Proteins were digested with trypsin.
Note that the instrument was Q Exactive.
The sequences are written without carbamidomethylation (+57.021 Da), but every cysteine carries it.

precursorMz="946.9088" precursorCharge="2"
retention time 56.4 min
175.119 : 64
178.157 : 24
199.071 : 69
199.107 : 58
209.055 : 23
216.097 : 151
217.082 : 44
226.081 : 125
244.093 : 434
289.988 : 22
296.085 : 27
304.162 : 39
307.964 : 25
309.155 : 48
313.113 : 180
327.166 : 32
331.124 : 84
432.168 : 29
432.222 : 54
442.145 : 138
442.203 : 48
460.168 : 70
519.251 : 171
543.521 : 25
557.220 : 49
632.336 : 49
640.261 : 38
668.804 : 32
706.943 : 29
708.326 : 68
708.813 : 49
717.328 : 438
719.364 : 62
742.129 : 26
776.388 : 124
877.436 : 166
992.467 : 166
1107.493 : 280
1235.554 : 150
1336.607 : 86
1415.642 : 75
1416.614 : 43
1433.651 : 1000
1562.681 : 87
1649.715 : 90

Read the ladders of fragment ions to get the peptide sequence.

The 2+ precursor at m/z 946.9088 corresponds to a neutral mass of 1891.803 Da.

From the C-terminus, the y series, with water plus one proton (19.018) as its origin:
y1 175.119: +156.101 = R
y2 304.162: +129.043 = E
y3 432.222: +128.060 = Q
y4 519.251: +87.029 = S
y5 632.336: +113.085 = L/I
y6 719.364: +87.028 = S
y7 776.388: +57.024 = G
y8 877.436: +101.048 = T
y9 992.467: +115.031 = D
y10 1107.493: +115.026 = D
y11 1235.554: +128.061 = Q
y12 1336.607: +101.053 = T
y13 1433.651: +97.044 = P
y14 1562.681: +129.030 = E
y15 1649.715: +87.034 = S
Going from the last y ion to the whole peptide (MH+): 243.10 = tentatively D + Q, or E + N, or G + W, order unknown

The b series is read from the N-terminus and starts from a proton (1.007):
b2 244.093: +243.086 = tentatively D + Q, or E + N, or G + W, order unknown
b3 331.124: +87.031 = S
b4 460.168: +129.044 = E
b5 557.220: +97.052 = P

Result: <243.086>SEPTQDDTGSLSQER, incomplete where a mass is shown. L is written for L/I.

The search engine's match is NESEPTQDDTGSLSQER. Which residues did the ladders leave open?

243.086: NE, 243.086 by calculation
Calculated mass 1891.803 Da; observed 1891.803 Da.

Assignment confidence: 99%
Interpreted peaks: 175.119 y1 | 304.162 y2 | 432.222 y3 | 519.251 y4 | 632.336 y5 | 719.364 y6 | 776.388 y7 | 877.436 y8 | 992.467 y9 | 1107.493 y10 | 1235.554 y11 | 1336.607 y12 | 668.804 y12^2 | 1433.651 y13 | 717.328 y13^2 | 1562.681 y14 | 1649.715 y15 | 244.093 b2 | 331.124 b3 | 460.168 b4 | 557.220 b5 | 1415.642 y13-H2O | 1416.614 y13-NH3 | 708.326 y13-H2O^2 | 708.813 y13-NH3^2 | 226.081 b2-H2O | 313.113 b3-H2O | 640.261 b6-H2O | 216.097 a2 | 199.071 internal ES-H2O | 199.107 internal PT | 217.082 internal ES | 309.155 internal PTQ-H2O | 327.166 internal PTQ